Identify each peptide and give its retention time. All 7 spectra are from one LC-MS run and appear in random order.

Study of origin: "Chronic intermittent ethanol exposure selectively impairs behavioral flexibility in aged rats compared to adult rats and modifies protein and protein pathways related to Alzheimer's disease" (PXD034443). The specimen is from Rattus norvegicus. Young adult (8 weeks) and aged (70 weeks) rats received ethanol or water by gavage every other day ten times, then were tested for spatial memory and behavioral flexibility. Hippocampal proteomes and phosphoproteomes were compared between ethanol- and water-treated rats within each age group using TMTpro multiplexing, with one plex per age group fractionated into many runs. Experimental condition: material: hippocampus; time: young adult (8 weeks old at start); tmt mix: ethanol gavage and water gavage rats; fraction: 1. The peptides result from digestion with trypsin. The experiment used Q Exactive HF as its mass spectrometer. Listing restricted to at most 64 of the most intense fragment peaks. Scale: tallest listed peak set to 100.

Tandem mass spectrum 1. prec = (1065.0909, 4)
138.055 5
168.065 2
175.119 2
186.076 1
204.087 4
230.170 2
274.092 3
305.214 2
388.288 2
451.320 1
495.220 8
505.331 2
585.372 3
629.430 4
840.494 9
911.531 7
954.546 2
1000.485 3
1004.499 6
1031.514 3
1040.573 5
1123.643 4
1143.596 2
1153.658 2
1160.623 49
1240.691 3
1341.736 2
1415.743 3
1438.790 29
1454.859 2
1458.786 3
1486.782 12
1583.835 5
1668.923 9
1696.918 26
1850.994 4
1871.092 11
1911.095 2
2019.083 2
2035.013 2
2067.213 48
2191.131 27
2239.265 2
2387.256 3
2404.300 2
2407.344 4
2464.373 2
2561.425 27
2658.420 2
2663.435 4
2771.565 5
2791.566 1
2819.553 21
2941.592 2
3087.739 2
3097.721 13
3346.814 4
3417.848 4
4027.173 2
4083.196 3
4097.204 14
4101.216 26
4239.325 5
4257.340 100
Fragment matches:
m/z 175.119: y1
m/z 305.214: intact tag
m/z 495.220: int PGPAGD
m/z 585.372: y5
m/z 629.430: int PVK(+304.21)
m/z 840.494: y8
m/z 911.531: y9
m/z 1040.573: y10
m/z 1143.596: b8-NH3
m/z 1153.658: y11
m/z 1160.623: b8
m/z 1240.691: y12
m/z 1341.736: y13
m/z 1415.743: b11
m/z 1438.790: y14
m/z 1458.786: a12
m/z 1486.782: b12
m/z 1583.835: b13
m/z 1668.923: a14
m/z 1696.918: b14
m/z 1850.994: b16
m/z 1871.092: y15
m/z 2019.083: b18
m/z 2067.213: y17
m/z 2191.131: b20
m/z 2239.265: y19
m/z 2387.256: b22
m/z 2407.344: y21
m/z 2464.373: y22
m/z 2561.425: y23
m/z 2771.565: y25
m/z 2791.566: a23
m/z 2819.553: b23
m/z 3097.721: y29
m/z 3346.814: b28
m/z 3417.848: b29
m/z 4083.196: b36
m/z 4257.340: precursor
Suggested sequence: (+304.21)-ETSGRPLDPTGAPLPGPAGDPVK(+304.21)PTSLEAPSAPLLSR (very strong, 99%)
RT (min): 87.2

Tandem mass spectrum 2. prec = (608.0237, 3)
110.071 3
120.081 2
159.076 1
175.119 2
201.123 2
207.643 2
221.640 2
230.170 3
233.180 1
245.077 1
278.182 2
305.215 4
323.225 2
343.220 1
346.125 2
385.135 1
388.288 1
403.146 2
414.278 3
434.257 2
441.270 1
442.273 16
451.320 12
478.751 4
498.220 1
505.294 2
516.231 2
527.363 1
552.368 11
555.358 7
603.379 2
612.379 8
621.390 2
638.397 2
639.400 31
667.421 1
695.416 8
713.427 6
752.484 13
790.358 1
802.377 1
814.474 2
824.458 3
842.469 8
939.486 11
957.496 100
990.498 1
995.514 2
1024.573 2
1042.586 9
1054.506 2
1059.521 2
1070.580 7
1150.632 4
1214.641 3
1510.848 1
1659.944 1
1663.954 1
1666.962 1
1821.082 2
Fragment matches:
m/z 110.071: imm(H)
m/z 159.076: int GT
m/z 201.123: int IS
m/z 221.640: b1(2+)
m/z 245.077: int ED
m/z 278.182: b2(2+)
m/z 305.215: intact tag
m/z 346.125: int TED
m/z 403.146: int GTED
m/z 414.278: a1
m/z 442.273: b1
m/z 451.320: y1
m/z 527.363: a2
m/z 552.368: y2
m/z 555.358: b2
m/z 612.379: b3
m/z 621.390: y3-H2O
m/z 639.400: y3
m/z 695.416: b4-H2O
m/z 713.427: b4
m/z 752.484: y4
m/z 814.474: a5
m/z 824.458: b5-H2O
m/z 842.469: b5
m/z 939.486: b6-H2O
m/z 957.496: b6
m/z 1042.586: a7
m/z 1070.580: b7
Suggested sequence: (+304.21)-HLGTEDIISTK(+304.21) (very strong, 99%)
RT (min): 60.8

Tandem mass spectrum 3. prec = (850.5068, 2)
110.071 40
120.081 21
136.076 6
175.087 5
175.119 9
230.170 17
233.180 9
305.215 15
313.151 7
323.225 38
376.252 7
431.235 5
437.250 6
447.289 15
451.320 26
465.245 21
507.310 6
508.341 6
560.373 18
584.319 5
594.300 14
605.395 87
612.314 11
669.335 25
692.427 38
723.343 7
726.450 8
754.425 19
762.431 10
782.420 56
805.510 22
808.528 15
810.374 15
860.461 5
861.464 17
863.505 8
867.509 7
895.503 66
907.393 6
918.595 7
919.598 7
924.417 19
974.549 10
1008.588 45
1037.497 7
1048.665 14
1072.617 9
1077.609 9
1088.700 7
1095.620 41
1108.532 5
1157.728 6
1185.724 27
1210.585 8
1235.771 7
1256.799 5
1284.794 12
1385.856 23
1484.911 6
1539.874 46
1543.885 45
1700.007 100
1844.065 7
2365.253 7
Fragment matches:
m/z 120.081: imm(F)
m/z 305.215: intact tag
m/z 437.250: a1
m/z 451.320: y1
m/z 465.245: b1
m/z 508.341: y2
m/z 584.319: a2
m/z 594.300: b2-H2O
m/z 605.395: y3
m/z 612.314: b2
m/z 669.335: b3
m/z 692.427: y4
m/z 754.425: a4
m/z 782.420: b4
m/z 805.510: y5
m/z 867.509: a5
m/z 895.503: b5
m/z 918.595: y6
m/z 919.598: y6 isotope
m/z 1008.588: b6
m/z 1077.609: b7-H2O
m/z 1088.700: y8
m/z 1095.620: b7
m/z 1235.771: y9
m/z 1700.007: precursor
Suggested sequence: (+304.21)-C(+57.02)FGLLLSPGK(+304.21) (very strong, 99%)
RT (min): 94.4

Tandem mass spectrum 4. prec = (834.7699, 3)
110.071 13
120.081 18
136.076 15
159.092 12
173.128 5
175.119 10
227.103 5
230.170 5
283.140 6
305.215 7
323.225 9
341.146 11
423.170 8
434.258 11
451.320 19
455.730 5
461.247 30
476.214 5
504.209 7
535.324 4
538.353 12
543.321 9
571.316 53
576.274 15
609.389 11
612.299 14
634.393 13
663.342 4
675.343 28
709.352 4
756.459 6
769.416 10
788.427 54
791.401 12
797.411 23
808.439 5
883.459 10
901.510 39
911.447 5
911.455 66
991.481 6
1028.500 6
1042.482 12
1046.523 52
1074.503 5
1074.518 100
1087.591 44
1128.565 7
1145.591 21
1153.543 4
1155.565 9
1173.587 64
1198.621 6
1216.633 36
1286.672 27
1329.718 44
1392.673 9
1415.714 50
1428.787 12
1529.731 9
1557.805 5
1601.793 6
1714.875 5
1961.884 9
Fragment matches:
m/z 110.071: imm(H)
m/z 136.076: imm(Y)
m/z 159.092: imm(W)
m/z 175.119: y1
m/z 227.103: int PE
m/z 305.215: intact tag
m/z 341.146: int PEN
m/z 434.258: b1
m/z 461.247: y5
m/z 504.209: int PENY
m/z 543.321: a2
m/z 571.316: b2
m/z 576.274: y6
m/z 675.343: y7
m/z 769.416: a4
m/z 788.427: y8
m/z 797.411: b4
m/z 883.459: a5
m/z 901.510: y9
m/z 911.455: b5
m/z 1046.523: a6
m/z 1074.518: b6
m/z 1087.591: y10
m/z 1145.591: a7
m/z 1173.587: b7
m/z 1198.621: y11-H2O
m/z 1216.633: y11
m/z 1286.672: b8
m/z 1329.718: y12
m/z 1415.714: b9
m/z 1428.787: y13
m/z 1601.793: b10
m/z 1714.875: b11
Suggested sequence: (+304.21)-EHPENYVLEWLLVDASGAR (very strong, 99%)
RT (min): 104.1

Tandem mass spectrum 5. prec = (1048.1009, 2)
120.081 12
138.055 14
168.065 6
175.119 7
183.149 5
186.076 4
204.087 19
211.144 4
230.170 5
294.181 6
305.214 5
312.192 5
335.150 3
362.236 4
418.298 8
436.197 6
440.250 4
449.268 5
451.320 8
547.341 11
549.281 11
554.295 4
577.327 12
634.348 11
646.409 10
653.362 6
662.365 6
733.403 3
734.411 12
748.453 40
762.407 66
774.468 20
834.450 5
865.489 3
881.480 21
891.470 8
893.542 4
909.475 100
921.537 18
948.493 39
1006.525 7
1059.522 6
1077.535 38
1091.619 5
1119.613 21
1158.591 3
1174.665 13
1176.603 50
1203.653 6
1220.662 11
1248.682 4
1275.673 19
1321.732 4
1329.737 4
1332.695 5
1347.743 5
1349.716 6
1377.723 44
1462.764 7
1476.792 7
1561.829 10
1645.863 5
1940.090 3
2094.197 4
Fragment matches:
m/z 120.081: imm(F)
m/z 305.214: intact tag
m/z 418.298: b1
m/z 451.320: y1
m/z 547.341: b2
m/z 646.409: b3
m/z 748.453: y4
m/z 774.468: b4
m/z 893.542: a5
m/z 921.537: b5
m/z 1174.665: y8
m/z 1248.682: b8
m/z 1321.732: y9
m/z 1329.737: b9-H2O
m/z 1347.743: b9
Suggested sequence: (+304.21)-IEVQFPETVPAEK(+304.21) (very strong, 99%)
RT (min): 90.7

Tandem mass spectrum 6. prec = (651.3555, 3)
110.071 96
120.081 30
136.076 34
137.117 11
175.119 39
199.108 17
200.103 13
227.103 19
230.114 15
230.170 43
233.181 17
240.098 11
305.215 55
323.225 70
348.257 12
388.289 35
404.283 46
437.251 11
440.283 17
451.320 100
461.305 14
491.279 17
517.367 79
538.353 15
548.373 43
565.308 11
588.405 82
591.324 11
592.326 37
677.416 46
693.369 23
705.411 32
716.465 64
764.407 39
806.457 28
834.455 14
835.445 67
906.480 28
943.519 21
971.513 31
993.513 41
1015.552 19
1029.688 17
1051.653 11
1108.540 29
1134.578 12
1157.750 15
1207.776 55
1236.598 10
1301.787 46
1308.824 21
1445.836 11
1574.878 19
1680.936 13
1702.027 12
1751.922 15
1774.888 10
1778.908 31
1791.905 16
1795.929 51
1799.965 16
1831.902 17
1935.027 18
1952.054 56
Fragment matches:
m/z 136.076: imm(Y)
m/z 175.119: y1
m/z 230.114: int SAA
m/z 305.215: intact tag
m/z 404.283: b1
m/z 437.251: y3
m/z 517.367: b2
m/z 565.308: y4
m/z 588.405: b3
m/z 693.369: y5
m/z 716.465: b4
m/z 764.407: y6
m/z 835.445: y7
m/z 906.480: y8
m/z 993.513: y9
m/z 1108.540: y10
m/z 1236.598: y11
m/z 1952.054: precursor
Suggested sequence: (+304.21)-VLAQQDSAAAQQYVR (very strong, 99%)
RT (min): 62.7

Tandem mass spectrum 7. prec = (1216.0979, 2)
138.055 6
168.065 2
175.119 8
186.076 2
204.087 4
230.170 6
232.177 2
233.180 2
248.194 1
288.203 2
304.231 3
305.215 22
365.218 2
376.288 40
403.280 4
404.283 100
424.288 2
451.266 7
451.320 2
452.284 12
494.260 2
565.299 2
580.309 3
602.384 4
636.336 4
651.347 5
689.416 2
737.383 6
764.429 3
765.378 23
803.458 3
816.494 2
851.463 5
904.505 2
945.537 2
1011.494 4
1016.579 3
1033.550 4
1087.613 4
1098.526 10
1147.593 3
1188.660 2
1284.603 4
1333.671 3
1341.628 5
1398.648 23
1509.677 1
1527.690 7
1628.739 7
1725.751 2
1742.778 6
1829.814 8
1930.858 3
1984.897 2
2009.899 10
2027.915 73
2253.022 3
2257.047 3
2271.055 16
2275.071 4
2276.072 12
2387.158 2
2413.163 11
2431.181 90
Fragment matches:
m/z 175.119: y1
m/z 288.203: y2
m/z 305.215: intact tag
m/z 376.288: a1
m/z 404.283: b1
m/z 451.266: y3
m/z 580.309: y4
m/z 602.384: b3
m/z 651.347: y5
m/z 689.416: b4
m/z 764.429: y6
m/z 803.458: b5
m/z 851.463: y7
m/z 904.505: b6
m/z 1011.494: y8
m/z 1033.550: b7
m/z 1098.526: y9
m/z 1147.593: b9
m/z 1284.603: y10
m/z 1333.671: b10
m/z 1341.628: y11
m/z 1398.648: y12
m/z 1509.677: y13-H2O
m/z 1527.690: y13
m/z 1628.739: y14
m/z 1725.751: y15-NH3
m/z 1742.778: y15
m/z 1829.814: y16
m/z 1930.858: y17
m/z 2009.899: y18-H2O
m/z 2027.915: y18
m/z 2431.181: precursor
Suggested sequence: (+304.21)-VPTSNTEGGWSC(+57.02)SLAEYIR (very strong, 99%)
RT (min): 93.3